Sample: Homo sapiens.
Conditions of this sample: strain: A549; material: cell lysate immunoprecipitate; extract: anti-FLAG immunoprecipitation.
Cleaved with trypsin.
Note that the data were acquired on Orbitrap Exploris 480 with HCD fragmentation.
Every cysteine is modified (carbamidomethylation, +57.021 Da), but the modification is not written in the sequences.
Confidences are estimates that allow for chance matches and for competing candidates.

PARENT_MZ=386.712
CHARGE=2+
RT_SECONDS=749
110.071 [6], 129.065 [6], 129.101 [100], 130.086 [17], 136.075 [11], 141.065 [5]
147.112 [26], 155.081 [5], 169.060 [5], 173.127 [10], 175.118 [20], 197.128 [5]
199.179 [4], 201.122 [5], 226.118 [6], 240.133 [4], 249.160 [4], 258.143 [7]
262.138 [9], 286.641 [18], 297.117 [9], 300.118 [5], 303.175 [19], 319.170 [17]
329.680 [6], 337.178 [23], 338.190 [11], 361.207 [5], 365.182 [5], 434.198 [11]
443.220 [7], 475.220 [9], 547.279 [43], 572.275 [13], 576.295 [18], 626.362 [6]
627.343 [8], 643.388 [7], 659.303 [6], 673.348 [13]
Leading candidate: VPSDVQK
Confidence in the match: 0.80
Next best: VPDQSVK 0.15
Different peptides fit this precursor.
Fragment ions for the first candidate:
129.101  y1-H2O+
147.112  y1+
337.178  y6++
576.295  y5+
130.086  y1-NH3+
673.348  y6+
258.143  y2-NH3+
197.128  b2+
300.118  internal PSD